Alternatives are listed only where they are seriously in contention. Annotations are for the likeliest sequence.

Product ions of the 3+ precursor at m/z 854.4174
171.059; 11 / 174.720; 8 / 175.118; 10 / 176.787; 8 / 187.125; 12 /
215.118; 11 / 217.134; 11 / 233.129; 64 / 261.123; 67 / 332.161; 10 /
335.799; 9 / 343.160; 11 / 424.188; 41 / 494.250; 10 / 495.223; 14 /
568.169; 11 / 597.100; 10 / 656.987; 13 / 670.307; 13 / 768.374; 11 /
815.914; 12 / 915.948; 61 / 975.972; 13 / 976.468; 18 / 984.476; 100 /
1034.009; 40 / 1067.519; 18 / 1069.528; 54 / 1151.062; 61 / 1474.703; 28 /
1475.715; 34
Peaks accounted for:
y16^2+	984.476
b2	261.123
a2	233.129
y15^2+	915.948
y19^2+	1151.062
y18^2+	1069.528
b3	424.188
y17^2+	1034.009
y12 isotope	1475.715
y12	1474.703
y9	1067.519
b4	495.223
y13^2+	815.914
y6	768.374
internal HAER	494.250
y1	175.118
Proposed sequence: (ac)-AFYAVHAERPFYGELVEFMSR
Conf.: 85%
Could also be: other - 15%
Chemical formula: C120H169N29O32S | Mass error: +3.7 ppm | Intensity explained: 79% | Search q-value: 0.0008 | Protein's organism: Flavobacterium johnsoniae | Precursor neutral mass: 2560.230 Da | Residues the ladder does not order: A1-F2, A7-E8, P10-Y12, G13-L15, V16-S20

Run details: Sample origin: Flavobacterium johnsoniae UW101. Experimental condition: strain: UW101; extract: SDS-PAGE gel bands, trypsin digest. Digestion protease: trypsin. The peptides were measured on Orbitrap Fusion Lumos.